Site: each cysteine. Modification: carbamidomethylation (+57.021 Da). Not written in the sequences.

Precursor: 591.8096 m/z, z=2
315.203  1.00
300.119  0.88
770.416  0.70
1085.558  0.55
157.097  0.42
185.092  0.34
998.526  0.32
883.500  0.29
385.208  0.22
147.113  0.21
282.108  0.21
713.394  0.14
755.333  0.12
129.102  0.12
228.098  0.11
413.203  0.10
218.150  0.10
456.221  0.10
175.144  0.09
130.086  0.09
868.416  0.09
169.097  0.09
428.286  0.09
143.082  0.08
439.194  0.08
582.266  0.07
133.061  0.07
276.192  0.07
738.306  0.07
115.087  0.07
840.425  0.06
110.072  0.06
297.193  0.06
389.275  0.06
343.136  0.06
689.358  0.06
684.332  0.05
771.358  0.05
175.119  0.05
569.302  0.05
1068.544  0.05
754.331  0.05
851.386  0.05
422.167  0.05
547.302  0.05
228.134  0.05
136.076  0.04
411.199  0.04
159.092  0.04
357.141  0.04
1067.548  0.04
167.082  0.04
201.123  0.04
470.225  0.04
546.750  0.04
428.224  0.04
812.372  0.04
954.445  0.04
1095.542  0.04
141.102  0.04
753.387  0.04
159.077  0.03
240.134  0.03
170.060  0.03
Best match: PSDLGGNNLPAK
How sure: 99%
Formula: C50H83N15O18 | Calculated mass: 1181.6041 Da | Precursor error: +0.5 ppm | Explained intensity: 79% | Backbone bonds with an ion: 9 of 11 | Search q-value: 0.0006 | Protein: Diacylglycerol acyltransferase/mycolyltransferase Ag85A (fbpA, P9WQP3) | Position in protein: 259-270 | Protein's organism: Mycobacterium tuberculosis
Ions assigned:
129.10  y1-H2O
130.09  y1-NH3
141.10  internal PA-CO
147.11  y1
157.10  a2
167.08  b2-H2O
169.10  internal PA
185.09  b2
201.12  y2-NH3
218.15  y2
228.13  internal NL
282.11  b3-H2O
297.19  y3-H2O
300.12  b3
315.20  y3
343.14  internal GGNN
385.21  a4
413.20  b4
428.29  y4
470.23  b5
713.39  y7
738.31  b8-NH3
753.39  y8-NH3
755.33  b8
770.42  y8
840.43  a9
851.39  b9-NH3
868.42  b9
883.50  y9
998.53  y10
1067.55  y11-H2O
1068.54  y11-H2O+i
1085.56  y11

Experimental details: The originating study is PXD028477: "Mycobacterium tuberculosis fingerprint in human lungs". The study's record names Homo sapiens and Mycobacterium tuberculosis H37Rv. Sample conditions: material: exhaled breath condensate; extract: total protein, trypsin digest. Enzyme used for proteolysis: trypsin. Measurements were performed with Q Exactive HF-X as the instrument.